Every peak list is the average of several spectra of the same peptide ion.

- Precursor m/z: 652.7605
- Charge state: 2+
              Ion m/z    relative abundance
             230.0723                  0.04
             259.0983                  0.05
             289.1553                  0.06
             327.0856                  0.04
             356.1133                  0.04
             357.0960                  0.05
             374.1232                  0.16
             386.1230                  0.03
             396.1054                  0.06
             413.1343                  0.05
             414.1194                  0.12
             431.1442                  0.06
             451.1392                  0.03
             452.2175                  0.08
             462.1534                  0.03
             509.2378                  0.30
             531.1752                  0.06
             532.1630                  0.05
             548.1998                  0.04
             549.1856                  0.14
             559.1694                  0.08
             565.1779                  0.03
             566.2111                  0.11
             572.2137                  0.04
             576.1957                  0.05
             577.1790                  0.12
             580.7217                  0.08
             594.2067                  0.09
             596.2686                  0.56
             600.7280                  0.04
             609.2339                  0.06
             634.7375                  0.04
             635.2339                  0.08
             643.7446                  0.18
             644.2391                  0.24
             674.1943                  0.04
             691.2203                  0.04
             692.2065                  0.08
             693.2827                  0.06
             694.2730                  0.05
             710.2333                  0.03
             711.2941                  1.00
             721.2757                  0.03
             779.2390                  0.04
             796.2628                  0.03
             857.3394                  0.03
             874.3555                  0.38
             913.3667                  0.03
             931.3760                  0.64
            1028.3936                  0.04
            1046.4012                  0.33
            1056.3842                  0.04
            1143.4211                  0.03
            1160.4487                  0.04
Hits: {"SGNDGYDSGYNR": "99%"}
Cleavages seen: 10 of 11
Identified fragments: 711.2941 is y6+, 931.3760 is y8+, 596.2686 is y5+, 874.3555 is y7+, 1046.4012 is y9+, 509.2378 is y4+, 644.2391 is precursor-NH3++, 643.7446 is precursor-H2O++, 374.1232 is b4+, 414.1194 is b5-NH3+, 577.1790 is b6-NH3+, 566.2111 is a6+, 594.2067 is b6+, 692.2065 is b7-NH3+, 580.7217 is y10++, 452.2175 is y3+, 431.1442 is b5+, 289.1553 is y2+, 693.2827 is y6-H2O+, 609.2339 is y11++, 694.2730 is y6-NH3+, 576.1957 is b6-H2O+, 259.0983 is b3+, 413.1343 is b5-H2O+, 357.0960 is b4-NH3+, 691.2203 is b7-H2O+, 1160.4487 is y10+, 356.1133 is b4-H2O+, 600.7280 is y11-NH3++, 230.0723 is int(ND), 572.2137 is y10-NH3++, 779.2390 is b8-NH3+, 1028.3936 is y9-H2O+, 1143.4211 is y10-NH3+, 796.2628 is b8+, 451.1392 is int(DGYD), 913.3667 is y8-H2O+

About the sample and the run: The sample originates from Zea mays. Ion dissociation was performed by CID.